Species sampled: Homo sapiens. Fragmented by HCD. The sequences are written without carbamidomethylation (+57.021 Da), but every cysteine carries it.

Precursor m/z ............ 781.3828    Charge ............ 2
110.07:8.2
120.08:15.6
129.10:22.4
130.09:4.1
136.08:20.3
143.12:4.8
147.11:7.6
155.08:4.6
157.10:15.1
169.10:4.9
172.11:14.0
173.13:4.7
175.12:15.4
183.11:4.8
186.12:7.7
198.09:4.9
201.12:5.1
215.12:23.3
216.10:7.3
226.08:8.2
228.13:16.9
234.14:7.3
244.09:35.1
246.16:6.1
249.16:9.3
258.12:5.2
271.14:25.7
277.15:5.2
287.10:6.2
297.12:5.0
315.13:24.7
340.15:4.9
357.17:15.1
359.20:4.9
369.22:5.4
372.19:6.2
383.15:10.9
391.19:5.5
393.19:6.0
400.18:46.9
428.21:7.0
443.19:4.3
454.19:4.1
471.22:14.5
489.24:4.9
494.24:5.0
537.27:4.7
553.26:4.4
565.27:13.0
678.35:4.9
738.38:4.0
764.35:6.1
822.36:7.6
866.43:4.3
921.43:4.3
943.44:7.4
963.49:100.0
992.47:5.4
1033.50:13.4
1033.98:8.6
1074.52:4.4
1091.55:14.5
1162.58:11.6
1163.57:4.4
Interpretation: (carb)-LNEAQPSTIATSMR, 99%
PTMs: carbamylation on the N-terminus | Chemical formula: C63H108N20O24S | Monoisotopic mass: 1560.7566 Da | Intensity explained: 57% | Backbone bonds with an ion: 10 of 13 | Protein: Eukaryotic translation initiation factor 6 (EIF6, P56537) | Taxon: Homo sapiens | Measured neutral mass: 1560.751 Da
Peak annotations: 175.12: y1; 393.19: y3; 494.24: y4; 565.27: y5; 866.43: y8; 963.49: y9; 1091.55: y10; 1162.58: y11; 157.10: b1; 271.14: b2; 400.18: b3; 471.22: b4; 1074.52: y10-NH3; 537.27: y10-H2O(2+); 383.15: b3-NH3; 454.19: b4-NH3; 129.10: a1; 372.19: a3; 216.10: internal NE-CO; 226.08: internal NE-H2O; 244.09: internal NE; 297.12: internal NEA-H2O; 315.13: internal NEA; 443.19: internal NEAQ
Likely interfering peptide: DGNLGLAVGEVGMDSK (2+, m/z 781.38): 147.11: y1; 234.14: y2; 287.10: b3; 822.36: y8; 921.43: y9; 992.47: y10